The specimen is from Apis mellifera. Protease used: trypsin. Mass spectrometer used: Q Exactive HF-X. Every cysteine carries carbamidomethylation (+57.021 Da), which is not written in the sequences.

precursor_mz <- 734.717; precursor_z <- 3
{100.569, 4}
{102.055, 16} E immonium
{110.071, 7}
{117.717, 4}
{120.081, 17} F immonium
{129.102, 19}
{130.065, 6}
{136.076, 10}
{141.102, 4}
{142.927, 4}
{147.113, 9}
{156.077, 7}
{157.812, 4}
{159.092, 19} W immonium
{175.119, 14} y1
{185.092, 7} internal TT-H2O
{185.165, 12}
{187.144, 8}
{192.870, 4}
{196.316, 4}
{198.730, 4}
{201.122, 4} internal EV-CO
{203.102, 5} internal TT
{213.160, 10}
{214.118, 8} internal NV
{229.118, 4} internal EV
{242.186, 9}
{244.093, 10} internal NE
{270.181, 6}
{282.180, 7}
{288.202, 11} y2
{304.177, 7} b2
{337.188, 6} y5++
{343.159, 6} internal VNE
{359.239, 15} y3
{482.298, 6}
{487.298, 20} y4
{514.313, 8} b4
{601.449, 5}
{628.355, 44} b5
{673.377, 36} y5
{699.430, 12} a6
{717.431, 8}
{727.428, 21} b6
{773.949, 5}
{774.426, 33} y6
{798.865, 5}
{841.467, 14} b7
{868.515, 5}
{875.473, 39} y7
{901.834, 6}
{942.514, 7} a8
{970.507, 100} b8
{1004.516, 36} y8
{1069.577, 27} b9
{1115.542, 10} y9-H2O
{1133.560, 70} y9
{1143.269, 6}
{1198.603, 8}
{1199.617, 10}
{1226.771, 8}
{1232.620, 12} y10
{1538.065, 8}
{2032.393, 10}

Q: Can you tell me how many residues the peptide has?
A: The peptide is 18 residues long.

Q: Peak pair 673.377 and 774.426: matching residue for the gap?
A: The peaks are 101.049 apart, matching threonine (T) with residue mass 101.048.

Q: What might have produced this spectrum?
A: RFPLNVNEVEETTWQALR
Confidence in the match: almost certain

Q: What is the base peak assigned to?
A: m/z 970.507 = b8; the first 8 residues (RFPLNVNE), charge 1+.

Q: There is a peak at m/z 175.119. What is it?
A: At m/z 175.119: y1, corresponding to the last residue (R), charge 1+.

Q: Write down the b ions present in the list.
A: b2, b4, b5, b6, b7, b8 and b9.